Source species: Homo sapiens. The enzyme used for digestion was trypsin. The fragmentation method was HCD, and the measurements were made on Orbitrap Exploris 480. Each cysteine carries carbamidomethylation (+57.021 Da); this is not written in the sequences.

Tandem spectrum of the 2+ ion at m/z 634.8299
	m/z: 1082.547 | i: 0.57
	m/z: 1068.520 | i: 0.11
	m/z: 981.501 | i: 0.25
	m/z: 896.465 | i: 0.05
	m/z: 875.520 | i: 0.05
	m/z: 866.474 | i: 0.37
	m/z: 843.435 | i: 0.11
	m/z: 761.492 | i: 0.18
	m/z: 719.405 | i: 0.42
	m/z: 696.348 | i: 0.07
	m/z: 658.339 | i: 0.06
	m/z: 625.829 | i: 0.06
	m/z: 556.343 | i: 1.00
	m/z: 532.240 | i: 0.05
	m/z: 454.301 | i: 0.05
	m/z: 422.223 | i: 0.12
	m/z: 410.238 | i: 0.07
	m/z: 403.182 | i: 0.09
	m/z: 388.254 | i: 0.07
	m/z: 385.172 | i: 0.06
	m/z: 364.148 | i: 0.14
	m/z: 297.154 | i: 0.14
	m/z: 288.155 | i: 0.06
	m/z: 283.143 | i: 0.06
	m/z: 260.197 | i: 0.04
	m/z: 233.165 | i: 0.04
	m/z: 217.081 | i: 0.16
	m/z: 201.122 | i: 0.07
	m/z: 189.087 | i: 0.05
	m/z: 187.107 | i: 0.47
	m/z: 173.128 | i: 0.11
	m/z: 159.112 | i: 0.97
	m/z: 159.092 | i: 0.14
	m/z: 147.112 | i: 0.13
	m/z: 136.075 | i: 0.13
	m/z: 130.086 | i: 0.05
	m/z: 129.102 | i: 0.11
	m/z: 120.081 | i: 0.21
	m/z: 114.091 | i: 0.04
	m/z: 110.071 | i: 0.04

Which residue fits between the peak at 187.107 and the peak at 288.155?
The spacing of 101.048 matches threonine (T), whose residue mass is 101.048.

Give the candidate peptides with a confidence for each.
  SVTDFYPAQIK (prob. 0.99)

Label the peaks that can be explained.
120.08 = Imm-F, 129.10 = y1-18, 130.09 = y1-17, 136.08 = Imm-Y, 147.11 = y1, 159.11 = a2, 173.13 = internal VT-28, 187.11 = b2, 189.09 = internal TD-28, 201.12 = internal VT, 217.08 = internal TD, 260.20 = y2, 288.16 = b3, 297.15 = internal PAQ, 364.15 = internal TDF, 385.17 = b4-18, 388.25 = y3, 403.18 = b4, 410.24 = internal PAQI, 532.24 = b5-18, 556.34 = y5, 719.41 = y6, 866.47 = y7, 981.50 = y8, 1082.55 = y9

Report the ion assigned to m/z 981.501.
That peak, m/z 981.501, is y8: the last 8 residues (DFYPAQIK), charge 1+.

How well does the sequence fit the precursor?
The theoretical m/z is 634.8297, which gives an error of +0.3 ppm.

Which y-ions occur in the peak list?
y1, y2, y3, y5, y6, y7, y8 and y9.